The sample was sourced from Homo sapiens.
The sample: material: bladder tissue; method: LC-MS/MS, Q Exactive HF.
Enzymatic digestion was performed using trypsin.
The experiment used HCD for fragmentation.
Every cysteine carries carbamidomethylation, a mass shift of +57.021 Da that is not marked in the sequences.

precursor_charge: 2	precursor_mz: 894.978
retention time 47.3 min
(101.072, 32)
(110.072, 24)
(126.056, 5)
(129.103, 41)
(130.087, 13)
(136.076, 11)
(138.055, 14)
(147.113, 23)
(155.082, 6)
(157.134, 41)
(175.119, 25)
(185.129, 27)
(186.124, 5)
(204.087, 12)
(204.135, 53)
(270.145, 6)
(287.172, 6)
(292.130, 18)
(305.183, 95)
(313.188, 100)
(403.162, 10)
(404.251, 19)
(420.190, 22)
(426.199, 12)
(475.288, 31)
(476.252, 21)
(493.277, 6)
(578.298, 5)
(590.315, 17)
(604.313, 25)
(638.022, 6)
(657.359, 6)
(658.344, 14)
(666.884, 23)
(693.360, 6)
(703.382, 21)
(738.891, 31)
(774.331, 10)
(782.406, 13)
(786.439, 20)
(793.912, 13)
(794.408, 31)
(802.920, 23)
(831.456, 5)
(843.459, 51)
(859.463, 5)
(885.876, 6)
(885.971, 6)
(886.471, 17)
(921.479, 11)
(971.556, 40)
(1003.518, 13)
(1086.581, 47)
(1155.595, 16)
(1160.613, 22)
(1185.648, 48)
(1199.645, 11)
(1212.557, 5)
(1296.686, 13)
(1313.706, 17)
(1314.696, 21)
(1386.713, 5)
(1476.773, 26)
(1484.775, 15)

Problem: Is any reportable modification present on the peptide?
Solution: No, nothing to report.

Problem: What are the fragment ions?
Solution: 147.113 (y1 +K), 204.135 (y2 +G), 305.183 (y3 +T), 404.251 (y4 +V), 475.288 (y5 +A), 590.315 (y6 +D), 786.439 (y8 +PV), 843.459 (y9 +G), 971.556 (y10 +K), 1086.581 (y11 +D), 1185.648 (y12 +V), 1313.706 (y13 +Q), 657.359 (y13(2+)), 1476.773 (y14 +Y), 738.891 (y14(2+)), 802.920 (y15(2+) +Q), 859.463 (y16(2+) +I), 185.129 (b2 +AI), 313.188 (b3 +Q), 476.252 (b4 +Y), 604.313 (b5 +Q), 703.382 (b6 +V), 1003.518 (b9 +DKG), 1199.645 (b11 +PV), 693.360 (b13(2+) +DA), 1484.775 (b14 +V), 129.103 (y1-H2O), 130.087 (y1-NH3), 186.124 (y2-H2O), 287.172 (y3-H2O), 1296.686 (y13-NH3), 793.912 (y15-H2O(2+)), 794.408 (y15-NH3(2+)), 157.134 (a2), 885.971 (prec-H2O(2+)), 886.471 (prec-NH3(2+)), 155.082 (int GP), 292.130 (int QY), 420.190 (int QYQ), 101.072 (Imm-Q), 136.076 (Imm-Y)

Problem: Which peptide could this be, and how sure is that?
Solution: AIQYQVDKGPVDAVTGK - secure

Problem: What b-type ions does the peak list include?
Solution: b2, b3, b4, b5, b6, b9, b11, b13 and b14.